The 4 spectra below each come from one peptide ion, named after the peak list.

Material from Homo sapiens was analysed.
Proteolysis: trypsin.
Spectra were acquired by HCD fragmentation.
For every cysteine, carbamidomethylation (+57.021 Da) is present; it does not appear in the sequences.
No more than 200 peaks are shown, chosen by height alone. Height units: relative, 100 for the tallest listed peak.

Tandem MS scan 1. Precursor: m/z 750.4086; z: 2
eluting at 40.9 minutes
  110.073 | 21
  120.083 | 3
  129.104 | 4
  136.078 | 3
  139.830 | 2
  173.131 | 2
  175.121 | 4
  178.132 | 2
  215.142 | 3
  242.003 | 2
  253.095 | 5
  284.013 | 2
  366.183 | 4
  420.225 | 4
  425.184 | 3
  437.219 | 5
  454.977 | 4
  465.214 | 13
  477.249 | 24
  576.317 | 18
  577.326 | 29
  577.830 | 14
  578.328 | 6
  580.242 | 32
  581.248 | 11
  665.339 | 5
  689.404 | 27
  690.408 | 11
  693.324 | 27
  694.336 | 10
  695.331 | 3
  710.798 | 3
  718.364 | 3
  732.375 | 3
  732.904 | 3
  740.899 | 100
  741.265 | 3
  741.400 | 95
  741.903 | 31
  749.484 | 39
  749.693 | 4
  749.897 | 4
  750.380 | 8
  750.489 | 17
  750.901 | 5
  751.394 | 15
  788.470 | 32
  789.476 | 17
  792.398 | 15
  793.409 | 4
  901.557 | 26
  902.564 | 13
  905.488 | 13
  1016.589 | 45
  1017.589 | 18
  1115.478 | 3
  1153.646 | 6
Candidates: {"[+43.0058]-GQIQEIVLVGGSTR": "90%"}
PTMs: carbamylation on the N-terminus
Protein's organism: Homo sapiens
Annotated peaks: 175.121 is y1; 420.225 is y4; 477.249 is y5; 576.317 is y6; 689.404 is y7; 690.408 is y7 isotope; 788.470 is y8; 789.476 is y8 isotope; 901.557 is y9; 902.564 is y9 isotope

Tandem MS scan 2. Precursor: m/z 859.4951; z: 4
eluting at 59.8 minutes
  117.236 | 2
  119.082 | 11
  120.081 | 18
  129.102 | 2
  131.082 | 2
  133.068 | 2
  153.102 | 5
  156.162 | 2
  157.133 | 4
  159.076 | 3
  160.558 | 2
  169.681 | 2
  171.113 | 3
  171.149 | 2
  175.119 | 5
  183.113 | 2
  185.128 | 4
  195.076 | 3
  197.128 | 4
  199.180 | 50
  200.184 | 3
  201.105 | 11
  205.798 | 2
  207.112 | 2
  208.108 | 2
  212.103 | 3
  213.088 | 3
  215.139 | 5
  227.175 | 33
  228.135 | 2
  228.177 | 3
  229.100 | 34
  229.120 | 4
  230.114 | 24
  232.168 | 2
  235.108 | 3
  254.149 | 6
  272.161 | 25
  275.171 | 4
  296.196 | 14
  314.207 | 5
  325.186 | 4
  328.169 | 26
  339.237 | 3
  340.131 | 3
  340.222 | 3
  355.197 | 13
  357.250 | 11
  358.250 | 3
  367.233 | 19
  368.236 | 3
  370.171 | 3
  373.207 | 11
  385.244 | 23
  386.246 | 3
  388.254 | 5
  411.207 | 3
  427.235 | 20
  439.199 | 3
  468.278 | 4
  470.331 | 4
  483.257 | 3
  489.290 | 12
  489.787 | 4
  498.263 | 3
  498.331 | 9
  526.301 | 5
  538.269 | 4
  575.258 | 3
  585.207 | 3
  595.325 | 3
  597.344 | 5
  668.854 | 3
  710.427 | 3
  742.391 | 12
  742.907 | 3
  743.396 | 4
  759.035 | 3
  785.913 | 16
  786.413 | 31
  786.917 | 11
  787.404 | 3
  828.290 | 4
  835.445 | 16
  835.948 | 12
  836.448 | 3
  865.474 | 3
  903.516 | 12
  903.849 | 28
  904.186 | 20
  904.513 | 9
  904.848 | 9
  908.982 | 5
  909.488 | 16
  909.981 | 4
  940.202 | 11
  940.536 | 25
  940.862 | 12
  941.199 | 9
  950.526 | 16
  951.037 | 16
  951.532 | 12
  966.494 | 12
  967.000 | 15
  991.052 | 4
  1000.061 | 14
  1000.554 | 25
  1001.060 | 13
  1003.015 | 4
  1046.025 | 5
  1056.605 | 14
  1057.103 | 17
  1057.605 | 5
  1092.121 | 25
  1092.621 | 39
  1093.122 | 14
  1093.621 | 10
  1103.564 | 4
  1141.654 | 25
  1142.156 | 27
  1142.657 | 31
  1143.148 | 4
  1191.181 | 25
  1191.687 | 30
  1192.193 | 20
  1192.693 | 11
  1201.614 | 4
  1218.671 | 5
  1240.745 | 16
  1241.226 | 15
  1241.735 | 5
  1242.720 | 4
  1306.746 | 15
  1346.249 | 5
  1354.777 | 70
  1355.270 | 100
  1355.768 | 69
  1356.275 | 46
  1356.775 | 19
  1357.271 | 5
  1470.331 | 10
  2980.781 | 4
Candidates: {"ILSAITQPMVVVAIVGLYRTGKSYLMNKLAGK": "90%"}
PTMs: none
Protein's organism: Homo sapiens
Annotated peaks: 129.102 is y1-H2O; 199.180 is a2; 200.184 is a2 isotope; 227.175 is b2; 228.177 is b2 isotope; 254.149 is int(LSA-H2O); 272.161 is int(LSA); 275.171 is y3; 296.196 is b3-H2O; 314.207 is b3; 328.169 is int(PMV); 357.250 is a4; 358.250 is a4 isotope; 367.233 is b4-H2O; 368.236 is b4-H2O isotope; 373.207 is int(SAIT); 385.244 is b4; 386.246 is b4 isotope; 388.254 is y4; 427.235 is int(PMVV); 470.331 is a5; 498.331 is b5; 526.301 is int(PMVVV); 597.344 is int(PMVVVA); 865.474 is y15++; 903.516 is y25+++; 903.849 is y25+++ isotope; 904.186 is y25+++ 2nd isotope; 904.513 is y25+++ 3rd isotope; 950.526 is y17++; 991.052 is y18-H2O++; 1000.061 is y18++; 1056.605 is y19++; 1057.103 is y19++ isotope; 1057.605 is y19++ 2nd isotope; 1141.654 is y21++; 1142.156 is y21++ isotope; 1142.657 is y21++ 2nd isotope; 1191.181 is y22++; 1191.687 is y22++ isotope; 1192.193 is y22++ 2nd isotope; 1192.693 is y22++ 3rd isotope; 1306.746 is b13-NH3; 1346.249 is y25-NH3++; 1354.777 is y25++; 1355.270 is y25++ isotope; 1355.768 is y25++ 2nd isotope; 1356.275 is y25++ 3rd isotope

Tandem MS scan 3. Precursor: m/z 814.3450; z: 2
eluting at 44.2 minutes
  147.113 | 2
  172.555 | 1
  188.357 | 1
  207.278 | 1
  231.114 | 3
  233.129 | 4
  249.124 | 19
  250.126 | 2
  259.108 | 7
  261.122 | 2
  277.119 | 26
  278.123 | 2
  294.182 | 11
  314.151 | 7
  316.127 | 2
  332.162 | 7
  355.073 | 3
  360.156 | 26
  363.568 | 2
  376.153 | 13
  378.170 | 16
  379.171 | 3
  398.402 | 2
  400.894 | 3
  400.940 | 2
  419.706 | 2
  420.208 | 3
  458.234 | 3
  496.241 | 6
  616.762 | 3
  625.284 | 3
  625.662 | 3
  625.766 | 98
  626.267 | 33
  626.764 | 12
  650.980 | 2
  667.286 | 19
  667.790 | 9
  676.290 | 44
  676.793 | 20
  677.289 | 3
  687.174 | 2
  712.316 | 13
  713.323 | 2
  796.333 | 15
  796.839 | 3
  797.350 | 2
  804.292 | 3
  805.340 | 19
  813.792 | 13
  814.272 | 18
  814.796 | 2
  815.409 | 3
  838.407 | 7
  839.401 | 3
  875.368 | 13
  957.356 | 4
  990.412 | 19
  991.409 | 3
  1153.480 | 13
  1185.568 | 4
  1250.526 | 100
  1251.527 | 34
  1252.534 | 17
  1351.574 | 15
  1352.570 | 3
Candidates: {"EFTPYDYSQ[+0.9840]SDFK": "99%"}
PTMs: deamidation on Q9
Protein's organism: Homo sapiens
Annotated peaks: 147.113 is y1; 233.129 is int(PY-CO); 249.124 is a2; 250.126 is a2 isotope; 259.108 is b2-H2O; 261.122 is int(PY); 277.119 is b2; 278.123 is b2 isotope; 294.182 is y2; 360.156 is b3-H2O; 376.153 is int(PYD); 378.170 is b3; 379.171 is b3 isotope; 496.241 is y4; 616.762 is y10-H2O++; 625.284 is y5; 625.766 is y10++; 626.267 is y10++ isotope; 626.764 is y10++ 2nd isotope; 667.286 is y11-H2O++; 667.790 is y11-H2O++ isotope; 676.290 is y11++; 676.793 is y11++ isotope; 677.289 is y11++ 2nd isotope; 712.316 is y6; 713.323 is y6 isotope; 805.340 is precursor-H2O++; 990.412 is y8; 991.409 is y8 isotope; 1153.480 is y9; 1250.526 is y10; 1251.527 is y10 isotope; 1252.534 is y10 2nd isotope; 1351.574 is y11; 1352.570 is y11 isotope

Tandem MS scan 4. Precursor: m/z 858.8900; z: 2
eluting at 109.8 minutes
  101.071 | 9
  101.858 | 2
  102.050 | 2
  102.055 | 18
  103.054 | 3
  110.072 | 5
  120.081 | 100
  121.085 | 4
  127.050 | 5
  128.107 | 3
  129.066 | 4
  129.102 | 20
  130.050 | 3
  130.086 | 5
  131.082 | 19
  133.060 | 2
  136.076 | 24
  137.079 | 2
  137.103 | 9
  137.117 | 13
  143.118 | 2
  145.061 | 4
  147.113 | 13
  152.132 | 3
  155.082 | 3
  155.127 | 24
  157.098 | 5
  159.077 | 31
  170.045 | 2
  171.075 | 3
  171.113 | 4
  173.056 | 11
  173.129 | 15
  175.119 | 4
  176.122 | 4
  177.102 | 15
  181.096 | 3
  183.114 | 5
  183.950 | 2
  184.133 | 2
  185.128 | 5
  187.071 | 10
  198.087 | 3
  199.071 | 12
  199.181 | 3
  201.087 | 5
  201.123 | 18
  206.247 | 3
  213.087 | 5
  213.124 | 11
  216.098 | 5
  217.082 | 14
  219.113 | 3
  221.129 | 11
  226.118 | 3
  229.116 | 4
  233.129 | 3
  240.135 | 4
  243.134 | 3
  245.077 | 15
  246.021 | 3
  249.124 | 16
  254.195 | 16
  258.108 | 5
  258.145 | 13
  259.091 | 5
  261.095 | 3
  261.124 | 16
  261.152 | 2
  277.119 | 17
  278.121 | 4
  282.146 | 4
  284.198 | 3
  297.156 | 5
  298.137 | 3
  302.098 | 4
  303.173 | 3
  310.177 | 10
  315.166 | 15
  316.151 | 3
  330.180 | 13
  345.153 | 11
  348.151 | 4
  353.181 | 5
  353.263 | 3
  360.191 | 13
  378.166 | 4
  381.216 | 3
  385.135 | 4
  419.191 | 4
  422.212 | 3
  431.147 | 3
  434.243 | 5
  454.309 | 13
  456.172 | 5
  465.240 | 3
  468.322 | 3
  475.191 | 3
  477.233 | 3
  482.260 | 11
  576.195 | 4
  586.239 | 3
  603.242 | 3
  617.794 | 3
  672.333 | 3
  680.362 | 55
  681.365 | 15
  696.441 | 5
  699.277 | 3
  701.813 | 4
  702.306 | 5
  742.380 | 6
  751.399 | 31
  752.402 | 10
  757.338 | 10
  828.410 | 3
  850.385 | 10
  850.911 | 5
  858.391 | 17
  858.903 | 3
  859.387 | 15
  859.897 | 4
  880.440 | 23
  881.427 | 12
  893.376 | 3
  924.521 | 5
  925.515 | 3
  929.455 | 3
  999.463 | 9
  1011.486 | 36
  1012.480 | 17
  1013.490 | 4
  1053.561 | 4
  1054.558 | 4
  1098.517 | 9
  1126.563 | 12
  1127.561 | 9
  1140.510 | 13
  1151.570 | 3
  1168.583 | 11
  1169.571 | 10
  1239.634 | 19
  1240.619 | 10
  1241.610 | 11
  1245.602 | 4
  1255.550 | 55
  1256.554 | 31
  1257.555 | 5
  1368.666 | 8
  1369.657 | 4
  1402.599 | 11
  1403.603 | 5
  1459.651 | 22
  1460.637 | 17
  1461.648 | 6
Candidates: {"SAVGFN[+0.9840]EMEAPTTAYK": "99%"}
PTMs: deamidation on N6
Protein's organism: Homo sapiens
Annotated peaks: 102.055 is Imm-E; 120.081 is Imm-F; 121.085 is Imm-F isotope; 129.102 is y1-H2O; 130.086 is y1-NH3; 131.082 is a2; 136.076 is Imm-Y; 137.079 is Imm-Y isotope; 143.118 is int(AV-CO); 147.113 is y1; 157.098 is int(VG); 159.077 is b2; 171.113 is int(AV); 201.087 is int(EA); 217.082 is int(N[+0.9840]E-CO); 240.135 is b3-H2O; 245.077 is int(N[+0.9840]E); 258.145 is b3; 297.156 is b4-H2O; 298.137 is int(EAP); 310.177 is y2; 315.166 is b4; 381.216 is y3; 419.191 is int(VGFN[+0.9840]); 482.260 is y4; 680.362 is y6; 681.365 is y6 isotope; 701.813 is y12++; 751.399 is y7; 752.402 is y7 isotope; 850.385 is precursor-NH3++; 880.440 is y8; 1011.486 is y9; 1255.550 is y11; 1256.554 is y11 isotope; 1257.555 is y11 2nd isotope; 1459.651 is y13